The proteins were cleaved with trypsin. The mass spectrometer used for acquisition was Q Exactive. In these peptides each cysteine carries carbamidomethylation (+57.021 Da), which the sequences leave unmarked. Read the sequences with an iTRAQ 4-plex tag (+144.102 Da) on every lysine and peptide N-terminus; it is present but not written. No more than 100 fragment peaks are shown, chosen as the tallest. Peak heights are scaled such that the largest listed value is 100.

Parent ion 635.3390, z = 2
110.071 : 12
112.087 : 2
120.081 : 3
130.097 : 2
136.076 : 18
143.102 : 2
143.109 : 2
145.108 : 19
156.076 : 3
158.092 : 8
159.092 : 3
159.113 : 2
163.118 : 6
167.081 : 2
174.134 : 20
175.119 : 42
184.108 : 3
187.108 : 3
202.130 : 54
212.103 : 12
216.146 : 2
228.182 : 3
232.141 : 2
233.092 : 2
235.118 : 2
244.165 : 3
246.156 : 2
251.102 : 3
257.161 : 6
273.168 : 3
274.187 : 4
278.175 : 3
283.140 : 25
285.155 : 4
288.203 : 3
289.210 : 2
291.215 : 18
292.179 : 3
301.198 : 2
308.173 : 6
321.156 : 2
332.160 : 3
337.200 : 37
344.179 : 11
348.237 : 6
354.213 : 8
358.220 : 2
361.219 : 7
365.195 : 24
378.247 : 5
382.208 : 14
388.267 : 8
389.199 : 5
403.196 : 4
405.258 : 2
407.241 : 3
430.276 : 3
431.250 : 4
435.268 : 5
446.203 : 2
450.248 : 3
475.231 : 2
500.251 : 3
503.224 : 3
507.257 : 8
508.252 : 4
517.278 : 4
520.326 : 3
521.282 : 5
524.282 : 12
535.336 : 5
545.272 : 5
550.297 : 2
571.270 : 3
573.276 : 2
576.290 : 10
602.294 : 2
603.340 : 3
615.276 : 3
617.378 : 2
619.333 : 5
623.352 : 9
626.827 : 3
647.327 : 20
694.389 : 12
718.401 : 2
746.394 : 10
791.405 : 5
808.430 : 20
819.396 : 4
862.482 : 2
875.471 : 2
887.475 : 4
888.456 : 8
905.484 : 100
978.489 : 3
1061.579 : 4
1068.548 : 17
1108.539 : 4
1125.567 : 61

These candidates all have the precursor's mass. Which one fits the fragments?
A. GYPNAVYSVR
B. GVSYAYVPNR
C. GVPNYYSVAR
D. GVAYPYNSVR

(A)

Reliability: very high, 99%
What each peak is: 112.09 is immonium R-NH3, 136.08 is immonium Y, 145.11 is intact tag, 158.09 is y1-NH3, 159.11 is SV-CO internal, 174.13 is a1, 175.12 is y1, 184.11 is PN-CO internal, 187.11 is SV internal, 202.13 is b1, 212.10 is PN internal, 233.09 is YS-H2O internal, 251.10 is YS internal, 257.16 is y2-NH3, 274.19 is y2, 283.14 is PNA internal, 285.16 is NAV internal, 337.20 is a2, 361.22 is y3, 365.20 is b2, 382.21 is PNAV internal, 446.20 is YPNA internal, 507.26 is y4-NH3, 524.28 is y4, 545.27 is PNAVY internal, 576.29 is b4, 619.33 is a5, 623.35 is y5, 626.83 is precursor-NH3++, 647.33 is b5, 694.39 is y6, 718.40 is a6, 746.39 is b6, 791.41 is y7-NH3, 808.43 is y7, 887.48 is y8-H2O, 888.46 is y8-NH3, 905.48 is y8, 978.49 is b8-H2O, 1068.55 is y9